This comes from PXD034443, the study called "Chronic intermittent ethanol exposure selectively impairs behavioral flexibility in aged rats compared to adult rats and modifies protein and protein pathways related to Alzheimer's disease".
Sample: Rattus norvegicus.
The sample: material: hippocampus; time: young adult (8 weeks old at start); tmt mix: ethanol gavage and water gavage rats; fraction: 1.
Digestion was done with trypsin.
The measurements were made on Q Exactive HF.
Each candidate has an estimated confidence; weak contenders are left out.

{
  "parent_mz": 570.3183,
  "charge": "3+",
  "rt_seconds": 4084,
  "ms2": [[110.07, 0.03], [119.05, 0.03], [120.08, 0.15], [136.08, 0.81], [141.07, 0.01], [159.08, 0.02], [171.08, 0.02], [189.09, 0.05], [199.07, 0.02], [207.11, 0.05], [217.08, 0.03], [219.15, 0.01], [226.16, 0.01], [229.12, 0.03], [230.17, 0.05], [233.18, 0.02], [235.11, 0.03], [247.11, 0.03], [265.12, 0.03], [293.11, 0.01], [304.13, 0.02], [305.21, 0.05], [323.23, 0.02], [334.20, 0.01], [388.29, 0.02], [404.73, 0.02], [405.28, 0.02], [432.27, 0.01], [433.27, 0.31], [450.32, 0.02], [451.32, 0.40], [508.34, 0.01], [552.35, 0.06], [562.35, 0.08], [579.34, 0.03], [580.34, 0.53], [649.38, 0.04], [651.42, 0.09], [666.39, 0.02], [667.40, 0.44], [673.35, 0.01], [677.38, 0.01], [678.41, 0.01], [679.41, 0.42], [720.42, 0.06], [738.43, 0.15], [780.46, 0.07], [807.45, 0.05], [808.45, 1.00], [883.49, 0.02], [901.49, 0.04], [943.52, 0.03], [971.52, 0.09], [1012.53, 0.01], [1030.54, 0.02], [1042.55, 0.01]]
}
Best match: [+304.2071]-QFVEYASEK[+304.2071]
How sure: confident, 99%
Competing matches: none in contention
Mods: a TMTpro tag on the N-terminus and a TMTpro tag on K9; Elemental formula: C66[13C]14H123N13[15N]4O23; Calculated mass: 1707.9329 Da; Backbone bonds with an ion: 7 of 8; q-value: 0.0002; Protein's organism: Rattus norvegicus
Explained peaks: {"y1": 451.32, "y1 2+": 226.16, "y3": 667.40, "y3 2+": 334.20, "y4": 738.43, "y5": 901.49, "y6": 1030.54, "b1": 433.27, "b2": 580.34, "b3": 679.41, "b4": 808.45, "b5": 971.52, "b6": 1042.55, "y2-H2O": 562.35, "y3-H2O": 649.38, "y4-H2O": 720.42, "y5-H2O": 883.49, "y6-H2O": 1012.53, "a1": 405.28, "a2": 552.35, "a3": 651.42, "a4": 780.46, "a5": 943.52, "int(AS-H2O)": 141.07, "int(AS)": 159.08, "int(SE-CO)": 189.09, "int(SE-H2O)": 199.07, "int(YA-CO)": 207.11, "int(SE)": 217.08, "int(VE)": 229.12, "int(YA)": 235.11, "int(EY-CO)": 265.12, "int(EY)": 293.11, "imm(F)": 120.08, "imm(Y)": 136.08, "intact tag": 305.21}